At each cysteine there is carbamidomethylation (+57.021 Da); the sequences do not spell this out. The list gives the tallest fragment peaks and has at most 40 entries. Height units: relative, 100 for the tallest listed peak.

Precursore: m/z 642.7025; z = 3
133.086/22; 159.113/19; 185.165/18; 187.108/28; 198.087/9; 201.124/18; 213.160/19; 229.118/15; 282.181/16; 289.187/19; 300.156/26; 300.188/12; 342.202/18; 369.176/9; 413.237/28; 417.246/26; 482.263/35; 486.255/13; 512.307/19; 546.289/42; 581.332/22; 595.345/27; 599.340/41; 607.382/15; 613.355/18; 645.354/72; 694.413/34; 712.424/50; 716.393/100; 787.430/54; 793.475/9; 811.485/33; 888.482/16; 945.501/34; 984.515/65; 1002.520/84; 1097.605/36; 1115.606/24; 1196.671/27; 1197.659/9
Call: VSLADLIVLGGTAAVEQAAK (0.99)
Mods: none | Calculated monoisotopic mass: 1925.0833 Da | Explained intensity: 83% | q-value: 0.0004 | Precursor neutral mass: 1925.086 Da | Order not fixed by the main ion series: V1-S2, A4-D5, A18-K20
Peak annotations:
133.086/22 [unassigned]; 159.113/19 [a2]; 185.165/18 [int. IV-CO]; 187.108/28 [b2]; 198.087/9 [unassigned]; 201.124/18 [y2-NH3]; 213.160/19 [int. IV]; 229.118/15 [int. DL]; 282.181/16 [b3-H2O]; 289.187/19 [y3]; 300.156/26 [int. LAD]; 300.188/12 [b3]; 342.202/18 [int. DLI]; 369.176/9 [unassigned]; 413.237/28 [int. LADL]; 417.246/26 [y4]; 482.263/35 [unassigned]; 486.255/13 [b5]; 512.307/19 [unassigned]; 546.289/42 [y5]; 581.332/22 [b6-H2O]; 595.345/27 [unassigned]; 599.340/41 [b6]; 607.382/15 [unassigned]; 613.355/18 [unassigned]; 645.354/72 [y6]; 694.413/34 [b7-H2O]; 712.424/50 [b7]; 716.393/100 [y7]; 787.430/54 [y8]; 793.475/9 [b8-H2O]; 811.485/33 [b8]; 888.482/16 [y9]; 945.501/34 [y10]; 984.515/65 [y11-H2O]; 1002.520/84 [y11]; 1097.605/36 [unassigned]; 1115.606/24 [y12]; 1196.671/27 [y13-H2O]; 1197.659/9 [unassigned]

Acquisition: Proteolytic enzyme: trypsin. Note that the data were acquired on Q Exactive with HCD fragmentation.